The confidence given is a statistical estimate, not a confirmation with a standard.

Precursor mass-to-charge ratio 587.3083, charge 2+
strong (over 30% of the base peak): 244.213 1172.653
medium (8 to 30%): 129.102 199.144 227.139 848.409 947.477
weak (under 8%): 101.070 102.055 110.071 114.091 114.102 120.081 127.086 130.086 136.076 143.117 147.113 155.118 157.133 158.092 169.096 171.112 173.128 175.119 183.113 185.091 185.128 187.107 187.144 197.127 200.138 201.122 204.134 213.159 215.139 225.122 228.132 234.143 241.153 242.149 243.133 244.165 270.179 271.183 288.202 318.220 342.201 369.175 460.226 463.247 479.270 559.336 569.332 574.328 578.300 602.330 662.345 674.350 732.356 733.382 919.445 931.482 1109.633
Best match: (+26)-TVVDAAQQTSK (confidence 70%)
Precursor neutral mass: 1172.602 Da
Peak assignments:
- y(1), 147.113
- y(2), 234.143
- y(4), 463.247
- y(6), 662.345
- y(7), 733.382
- y(8), 848.409
- y(9), 947.477
- b(2), 227.139
- y(1)-H2O, 129.102
- y(1)-NH3, 130.086
- a(2), 199.144
- precursor-H2O^2, 578.300
- imm(Q), 101.070

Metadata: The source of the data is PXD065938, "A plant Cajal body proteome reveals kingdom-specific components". The specimen is from Nicotiana benthamiana. Recorded for this sample: material: leaf nuclear fractions and isolated Cajal bodies; extract: fluorescence-activated sorted nuclei and particles, crosslink reversed; method: label-free, Orbitrap Exploris 480, top20 HCD; pooled peak list. Protein digestion was performed with trypsin. Fragment m/z values are singly charged equivalents where a charge could be assigned, and as recorded otherwise.